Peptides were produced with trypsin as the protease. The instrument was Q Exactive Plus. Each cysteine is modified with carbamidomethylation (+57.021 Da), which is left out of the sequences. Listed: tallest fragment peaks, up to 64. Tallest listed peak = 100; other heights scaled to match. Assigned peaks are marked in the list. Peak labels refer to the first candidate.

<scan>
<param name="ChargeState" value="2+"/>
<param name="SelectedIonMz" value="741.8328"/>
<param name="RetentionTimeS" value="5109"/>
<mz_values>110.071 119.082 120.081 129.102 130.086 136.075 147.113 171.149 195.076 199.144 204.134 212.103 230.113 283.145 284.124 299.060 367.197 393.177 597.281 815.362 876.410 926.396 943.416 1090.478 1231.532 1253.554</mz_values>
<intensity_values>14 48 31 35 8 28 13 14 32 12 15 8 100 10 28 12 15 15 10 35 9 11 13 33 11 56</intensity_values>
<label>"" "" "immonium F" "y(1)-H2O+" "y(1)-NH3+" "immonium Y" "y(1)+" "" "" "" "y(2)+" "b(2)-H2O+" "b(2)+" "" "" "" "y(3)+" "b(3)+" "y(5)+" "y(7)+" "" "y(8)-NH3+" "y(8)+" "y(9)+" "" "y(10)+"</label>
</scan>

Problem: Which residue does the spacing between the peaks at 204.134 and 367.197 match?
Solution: The observed gap, 163.063, agrees with the residue mass of tyrosine (Y), 163.063.

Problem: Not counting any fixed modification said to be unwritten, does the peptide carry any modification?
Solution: No modifications to list.

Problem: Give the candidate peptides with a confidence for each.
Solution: TQYFQSMTEYGK (secure, 99%)